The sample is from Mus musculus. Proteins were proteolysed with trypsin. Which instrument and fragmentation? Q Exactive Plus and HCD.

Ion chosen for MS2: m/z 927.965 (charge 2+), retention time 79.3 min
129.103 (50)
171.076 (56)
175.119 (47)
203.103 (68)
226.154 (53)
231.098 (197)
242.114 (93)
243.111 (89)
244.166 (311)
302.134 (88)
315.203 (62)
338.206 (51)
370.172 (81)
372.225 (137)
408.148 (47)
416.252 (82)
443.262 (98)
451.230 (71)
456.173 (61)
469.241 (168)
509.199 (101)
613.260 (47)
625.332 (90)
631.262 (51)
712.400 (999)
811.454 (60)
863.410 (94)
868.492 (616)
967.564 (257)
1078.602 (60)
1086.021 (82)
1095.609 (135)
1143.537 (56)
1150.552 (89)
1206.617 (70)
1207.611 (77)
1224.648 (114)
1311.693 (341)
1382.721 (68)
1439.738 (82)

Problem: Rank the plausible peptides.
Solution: {"TEANGASEQVGVPTAAGAPK": "99%"}

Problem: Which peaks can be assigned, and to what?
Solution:
* 129.103 = y1-H2O
* 203.103 = a2
* 226.154 = y2-H2O
* 231.098 = b2
* 243.111 = int ANG
* 244.166 = y2
* 302.134 = b3
* 315.203 = y3
* 372.225 = y4
* 443.262 = y5
* 456.173 = b5-NH3
* 469.241 = int PTAAGA
* 613.260 = b7-H2O
* 631.262 = b7
* 712.400 = y8
* 811.454 = y9
* 868.492 = y10
* 967.564 = y11
* 1078.602 = y12-NH3
* 1095.609 = y12
* 1143.537 = b12
* 1207.611 = y13-NH3
* 1224.648 = y13
* 1311.693 = y14
* 1382.721 = y15
* 1439.738 = y16

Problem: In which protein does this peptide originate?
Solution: Splicing factor YJU2 (Yju2, Q9D6J3), residues 264 to 283.

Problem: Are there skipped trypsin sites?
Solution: No.

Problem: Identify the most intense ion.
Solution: For m/z 712.400, the assignment is y8: the last 8 residues (PTAAGAPK), charge 1+.